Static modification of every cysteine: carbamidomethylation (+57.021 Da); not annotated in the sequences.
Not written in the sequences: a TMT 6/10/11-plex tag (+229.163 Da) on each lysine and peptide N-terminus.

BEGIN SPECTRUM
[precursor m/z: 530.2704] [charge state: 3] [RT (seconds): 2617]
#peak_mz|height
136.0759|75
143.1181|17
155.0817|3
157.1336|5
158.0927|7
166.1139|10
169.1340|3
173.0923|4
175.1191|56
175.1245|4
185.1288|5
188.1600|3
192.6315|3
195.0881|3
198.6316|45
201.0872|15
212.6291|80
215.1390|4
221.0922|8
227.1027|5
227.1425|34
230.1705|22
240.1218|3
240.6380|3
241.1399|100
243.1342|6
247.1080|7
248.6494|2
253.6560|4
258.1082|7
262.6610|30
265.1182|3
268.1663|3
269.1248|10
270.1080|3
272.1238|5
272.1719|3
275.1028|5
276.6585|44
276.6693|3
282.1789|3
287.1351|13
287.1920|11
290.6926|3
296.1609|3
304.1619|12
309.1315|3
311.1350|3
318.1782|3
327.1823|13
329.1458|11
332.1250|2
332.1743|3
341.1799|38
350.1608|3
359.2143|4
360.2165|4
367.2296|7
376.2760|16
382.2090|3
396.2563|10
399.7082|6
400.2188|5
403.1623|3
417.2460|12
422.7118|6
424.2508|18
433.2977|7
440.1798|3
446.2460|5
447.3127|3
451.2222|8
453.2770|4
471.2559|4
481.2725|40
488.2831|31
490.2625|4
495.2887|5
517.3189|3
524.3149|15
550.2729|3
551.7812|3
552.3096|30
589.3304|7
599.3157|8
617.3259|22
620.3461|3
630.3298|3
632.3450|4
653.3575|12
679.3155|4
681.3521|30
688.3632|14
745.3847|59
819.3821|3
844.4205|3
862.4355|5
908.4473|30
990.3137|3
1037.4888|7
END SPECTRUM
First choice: GHGAEYGAEALER
ID confidence: very high
Elemental formula: C65[13C]4H106N19[15N]O23
Monoisotopic mass: 1587.7844 Da
Error: +3.1 ppm
Observed mass: 1587.789 Da
Peptide ends: one end was not made by the enzyme
Residues whose order the peaks leave open: none
Peaks accounted for: y1 at 175.1191, y2 at 304.1619, y3 at 417.2460, y4 at 488.2831, y5 at 617.3259, y6 at 688.3632, y7 at 745.3847, y8 at 908.4473, y9 at 1037.4888, b1 at 287.1920, b2 at 424.2508, b2^2+ at 212.6291, b3 at 481.2725, b3^2+ at 241.1399, b4 at 552.3096, b4^2+ at 276.6585, b5 at 681.3521, b5^2+ at 341.1799, b6 at 844.4205, b6^2+ at 422.7118, b7^2+ at 451.2222, y1-NH3 at 158.0927, y2-NH3 at 287.1351, y3-NH3 at 400.2188, y4-NH3 at 471.2559, y5-H2O at 599.3157, b5-H2O^2+ at 332.1743, a2 at 396.2563, a3 at 453.2770, a4 at 524.3149, a5 at 653.3575, int AL-CO at 157.1336, int AE-CO at 173.0923, int AL at 185.1288, int HG at 195.0881, int AE at 201.0872, int LE-CO at 215.1390, int YG at 221.0922, int LE at 243.1342, int GAE at 258.1082, int AEA at 272.1238, int GAEA at 329.1458, immonium Y at 136.0759, intact tag at 230.1705

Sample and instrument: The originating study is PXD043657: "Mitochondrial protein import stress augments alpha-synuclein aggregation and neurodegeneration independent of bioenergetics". The analysed material came from Mus musculus. Peptides were produced with trypsin as the protease. The instrument used was Orbitrap Fusion Lumos.